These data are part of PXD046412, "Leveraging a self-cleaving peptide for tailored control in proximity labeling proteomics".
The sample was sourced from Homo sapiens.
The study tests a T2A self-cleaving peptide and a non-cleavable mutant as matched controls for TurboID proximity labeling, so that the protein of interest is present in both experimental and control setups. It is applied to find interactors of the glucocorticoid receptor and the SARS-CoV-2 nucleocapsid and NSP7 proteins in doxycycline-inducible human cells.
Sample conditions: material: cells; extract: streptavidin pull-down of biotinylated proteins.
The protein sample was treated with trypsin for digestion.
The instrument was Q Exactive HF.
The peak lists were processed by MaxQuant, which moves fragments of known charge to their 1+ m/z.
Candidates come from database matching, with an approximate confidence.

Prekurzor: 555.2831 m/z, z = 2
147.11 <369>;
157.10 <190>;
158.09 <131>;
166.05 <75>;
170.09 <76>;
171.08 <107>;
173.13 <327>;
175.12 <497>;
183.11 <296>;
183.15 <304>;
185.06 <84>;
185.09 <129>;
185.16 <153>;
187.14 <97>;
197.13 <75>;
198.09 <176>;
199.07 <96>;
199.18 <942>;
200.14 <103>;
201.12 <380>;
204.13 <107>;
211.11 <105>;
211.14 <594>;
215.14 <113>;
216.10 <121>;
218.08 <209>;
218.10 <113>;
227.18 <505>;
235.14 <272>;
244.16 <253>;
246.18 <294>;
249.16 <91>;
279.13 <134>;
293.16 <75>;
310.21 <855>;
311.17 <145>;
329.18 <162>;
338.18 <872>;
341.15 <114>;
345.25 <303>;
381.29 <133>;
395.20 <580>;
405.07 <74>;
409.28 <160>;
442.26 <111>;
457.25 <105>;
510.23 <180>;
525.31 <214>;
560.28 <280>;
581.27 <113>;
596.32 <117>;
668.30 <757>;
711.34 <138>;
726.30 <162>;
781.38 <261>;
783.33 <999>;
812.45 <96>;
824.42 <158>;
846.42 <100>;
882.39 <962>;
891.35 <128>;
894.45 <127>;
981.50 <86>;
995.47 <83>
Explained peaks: {"y1": 175.12, "y2": 338.18, "y4": 510.23, "y5": 581.27, "y6": 668.30, "y7": 781.38, "y9": 981.50, "b2": 216.10, "b3": 329.18, "y1-NH3": 158.09, "b2-H2O": 198.09, "b2-NH3": 199.07, "b3-H2O": 311.17}
Suggested sequence: QSLISAGDYR (high)
PTMs: none
Elemental formula: C47H76N14O17
Mass error: +0.3 ppm
Source protein: SWI/SNF-related matrix-associated actin-dependent regulator of chromatin subfamily A member 1 (SMARCA1, P28370)
Organism: Homo sapiens
Measured neutral mass: 1108.552 Da
Order taken from the database: G7-D8